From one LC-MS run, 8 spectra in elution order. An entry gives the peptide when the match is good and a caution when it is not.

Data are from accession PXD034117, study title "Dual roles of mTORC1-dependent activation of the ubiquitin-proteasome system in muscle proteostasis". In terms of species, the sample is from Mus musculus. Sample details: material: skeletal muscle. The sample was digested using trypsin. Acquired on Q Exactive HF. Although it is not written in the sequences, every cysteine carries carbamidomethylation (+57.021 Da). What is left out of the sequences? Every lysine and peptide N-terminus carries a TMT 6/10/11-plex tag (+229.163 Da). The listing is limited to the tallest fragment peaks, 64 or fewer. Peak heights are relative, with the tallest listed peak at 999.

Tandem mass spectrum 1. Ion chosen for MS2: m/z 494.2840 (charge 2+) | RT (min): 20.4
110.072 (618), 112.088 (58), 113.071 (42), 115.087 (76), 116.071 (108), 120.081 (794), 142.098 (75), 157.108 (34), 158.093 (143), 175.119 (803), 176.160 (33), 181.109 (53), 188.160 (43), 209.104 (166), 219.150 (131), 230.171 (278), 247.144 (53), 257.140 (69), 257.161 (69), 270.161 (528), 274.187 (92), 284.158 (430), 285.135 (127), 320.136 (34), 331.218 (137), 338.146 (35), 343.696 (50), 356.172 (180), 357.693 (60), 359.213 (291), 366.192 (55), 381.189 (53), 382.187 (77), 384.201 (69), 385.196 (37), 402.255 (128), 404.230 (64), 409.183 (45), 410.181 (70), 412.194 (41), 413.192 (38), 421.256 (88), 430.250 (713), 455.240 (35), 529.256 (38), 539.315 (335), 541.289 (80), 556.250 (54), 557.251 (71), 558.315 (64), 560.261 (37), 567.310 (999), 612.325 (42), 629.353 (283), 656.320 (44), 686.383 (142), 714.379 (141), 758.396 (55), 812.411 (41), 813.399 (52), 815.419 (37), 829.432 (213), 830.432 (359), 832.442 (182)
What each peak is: no assignments
Peptide matches: not identified

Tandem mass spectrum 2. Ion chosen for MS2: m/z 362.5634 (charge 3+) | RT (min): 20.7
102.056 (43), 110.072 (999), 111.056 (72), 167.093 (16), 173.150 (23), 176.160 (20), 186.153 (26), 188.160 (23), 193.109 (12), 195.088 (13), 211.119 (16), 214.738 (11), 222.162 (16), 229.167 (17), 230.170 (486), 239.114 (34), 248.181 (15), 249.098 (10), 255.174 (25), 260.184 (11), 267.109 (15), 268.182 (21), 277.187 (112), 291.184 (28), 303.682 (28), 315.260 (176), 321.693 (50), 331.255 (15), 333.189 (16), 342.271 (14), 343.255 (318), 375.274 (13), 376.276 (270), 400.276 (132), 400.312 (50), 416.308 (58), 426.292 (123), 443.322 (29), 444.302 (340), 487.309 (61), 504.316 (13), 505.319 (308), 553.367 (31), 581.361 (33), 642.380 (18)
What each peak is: no assignments
Peptide matches: unassigned

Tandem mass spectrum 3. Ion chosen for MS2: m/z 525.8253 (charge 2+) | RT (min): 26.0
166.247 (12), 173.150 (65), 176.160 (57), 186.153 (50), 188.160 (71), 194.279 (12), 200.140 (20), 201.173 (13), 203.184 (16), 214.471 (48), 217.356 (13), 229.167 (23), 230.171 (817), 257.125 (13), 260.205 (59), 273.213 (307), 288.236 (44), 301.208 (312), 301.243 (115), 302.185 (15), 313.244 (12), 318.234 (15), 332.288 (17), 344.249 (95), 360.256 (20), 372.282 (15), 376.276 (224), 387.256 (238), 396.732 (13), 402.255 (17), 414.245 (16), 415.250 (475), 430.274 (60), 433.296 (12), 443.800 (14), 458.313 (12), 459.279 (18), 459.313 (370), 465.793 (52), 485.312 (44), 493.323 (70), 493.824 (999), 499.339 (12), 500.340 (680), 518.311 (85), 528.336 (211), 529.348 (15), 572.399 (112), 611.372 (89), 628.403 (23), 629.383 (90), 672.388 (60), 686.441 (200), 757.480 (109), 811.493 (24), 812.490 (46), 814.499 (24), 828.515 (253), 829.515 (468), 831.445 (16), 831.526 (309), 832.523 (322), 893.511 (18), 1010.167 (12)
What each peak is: no assignments
Peptide matches: no confident match

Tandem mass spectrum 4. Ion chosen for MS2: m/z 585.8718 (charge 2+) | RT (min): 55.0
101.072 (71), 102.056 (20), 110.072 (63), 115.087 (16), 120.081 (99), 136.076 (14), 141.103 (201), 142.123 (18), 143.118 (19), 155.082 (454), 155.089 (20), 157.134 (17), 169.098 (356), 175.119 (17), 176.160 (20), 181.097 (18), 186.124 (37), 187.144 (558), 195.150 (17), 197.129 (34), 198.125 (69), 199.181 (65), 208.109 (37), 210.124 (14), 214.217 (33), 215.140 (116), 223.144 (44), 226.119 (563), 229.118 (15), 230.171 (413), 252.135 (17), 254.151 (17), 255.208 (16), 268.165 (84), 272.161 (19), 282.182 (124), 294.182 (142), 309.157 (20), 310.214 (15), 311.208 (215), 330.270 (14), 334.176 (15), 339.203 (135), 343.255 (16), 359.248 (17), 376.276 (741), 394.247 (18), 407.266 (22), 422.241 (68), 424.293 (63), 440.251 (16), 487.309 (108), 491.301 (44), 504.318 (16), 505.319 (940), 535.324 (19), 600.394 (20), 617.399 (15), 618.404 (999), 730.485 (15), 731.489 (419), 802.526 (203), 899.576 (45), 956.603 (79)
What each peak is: no assignments
Peptide matches: none found

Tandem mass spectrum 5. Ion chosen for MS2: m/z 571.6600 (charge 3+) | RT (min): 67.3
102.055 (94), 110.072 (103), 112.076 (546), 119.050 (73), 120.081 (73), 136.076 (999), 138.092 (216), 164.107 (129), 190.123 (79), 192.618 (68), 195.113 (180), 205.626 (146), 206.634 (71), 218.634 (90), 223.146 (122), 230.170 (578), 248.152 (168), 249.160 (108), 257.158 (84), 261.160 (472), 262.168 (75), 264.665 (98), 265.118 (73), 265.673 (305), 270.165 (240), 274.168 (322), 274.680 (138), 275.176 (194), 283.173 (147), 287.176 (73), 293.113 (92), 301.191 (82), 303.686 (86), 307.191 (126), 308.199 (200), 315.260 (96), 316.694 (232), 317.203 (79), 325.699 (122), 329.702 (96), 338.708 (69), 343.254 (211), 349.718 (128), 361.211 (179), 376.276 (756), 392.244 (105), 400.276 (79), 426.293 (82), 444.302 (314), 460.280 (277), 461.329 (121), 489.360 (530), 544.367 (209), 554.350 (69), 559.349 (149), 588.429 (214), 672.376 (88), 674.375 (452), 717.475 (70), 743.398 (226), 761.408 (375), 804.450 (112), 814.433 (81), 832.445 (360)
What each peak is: no assignments
Peptide matches: no peptide assigned
A peptide near this m/z would explain some peaks: MVVDSAYEVIK, charge 3, m/z 571.33; its peaks: y1 376.276, b2 460.280, y2 489.360, b3 559.349, y3 588.429, b4 674.375, y4 717.475, b5 761.408, b6 832.445

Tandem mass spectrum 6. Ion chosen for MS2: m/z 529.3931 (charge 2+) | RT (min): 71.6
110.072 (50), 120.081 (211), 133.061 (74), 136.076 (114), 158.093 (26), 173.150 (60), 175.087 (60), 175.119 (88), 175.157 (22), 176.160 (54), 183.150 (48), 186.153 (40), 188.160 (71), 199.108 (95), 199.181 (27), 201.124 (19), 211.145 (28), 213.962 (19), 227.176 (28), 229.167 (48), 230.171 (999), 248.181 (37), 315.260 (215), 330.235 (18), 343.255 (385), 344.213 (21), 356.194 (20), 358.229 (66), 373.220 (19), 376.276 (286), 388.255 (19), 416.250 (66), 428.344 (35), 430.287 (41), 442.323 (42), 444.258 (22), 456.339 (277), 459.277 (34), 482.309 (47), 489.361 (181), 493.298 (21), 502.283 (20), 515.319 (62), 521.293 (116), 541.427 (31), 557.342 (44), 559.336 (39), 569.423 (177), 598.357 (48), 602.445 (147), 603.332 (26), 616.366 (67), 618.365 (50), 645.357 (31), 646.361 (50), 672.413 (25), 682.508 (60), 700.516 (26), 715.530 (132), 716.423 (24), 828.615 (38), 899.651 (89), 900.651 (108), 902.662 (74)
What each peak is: no assignments
Peptide matches: no peptide assigned

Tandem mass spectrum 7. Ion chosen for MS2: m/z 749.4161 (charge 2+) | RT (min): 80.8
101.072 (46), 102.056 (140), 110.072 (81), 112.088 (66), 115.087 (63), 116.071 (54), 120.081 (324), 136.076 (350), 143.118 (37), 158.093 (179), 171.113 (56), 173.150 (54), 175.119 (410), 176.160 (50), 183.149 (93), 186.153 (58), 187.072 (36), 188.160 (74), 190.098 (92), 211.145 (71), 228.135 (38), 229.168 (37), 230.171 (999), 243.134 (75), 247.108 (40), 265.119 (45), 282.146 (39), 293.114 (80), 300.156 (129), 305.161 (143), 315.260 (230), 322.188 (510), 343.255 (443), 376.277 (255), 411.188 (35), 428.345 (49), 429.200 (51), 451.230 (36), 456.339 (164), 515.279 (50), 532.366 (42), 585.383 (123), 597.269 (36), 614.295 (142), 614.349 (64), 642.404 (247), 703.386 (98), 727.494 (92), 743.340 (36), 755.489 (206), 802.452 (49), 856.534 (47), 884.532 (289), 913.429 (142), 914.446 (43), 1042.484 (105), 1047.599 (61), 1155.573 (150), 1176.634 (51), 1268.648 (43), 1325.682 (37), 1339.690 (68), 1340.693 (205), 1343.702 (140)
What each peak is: no assignments
Peptide matches: unknown

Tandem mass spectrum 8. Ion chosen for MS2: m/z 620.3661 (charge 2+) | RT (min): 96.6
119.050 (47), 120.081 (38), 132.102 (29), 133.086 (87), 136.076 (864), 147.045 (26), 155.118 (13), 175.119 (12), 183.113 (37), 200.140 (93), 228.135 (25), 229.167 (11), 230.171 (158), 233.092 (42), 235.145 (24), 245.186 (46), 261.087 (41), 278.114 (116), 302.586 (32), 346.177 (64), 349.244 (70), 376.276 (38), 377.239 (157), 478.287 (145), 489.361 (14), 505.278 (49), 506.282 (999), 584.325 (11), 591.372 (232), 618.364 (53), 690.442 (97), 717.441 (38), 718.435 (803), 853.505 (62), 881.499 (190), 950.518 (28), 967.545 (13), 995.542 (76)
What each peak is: no assignments
Peptide matches: not identified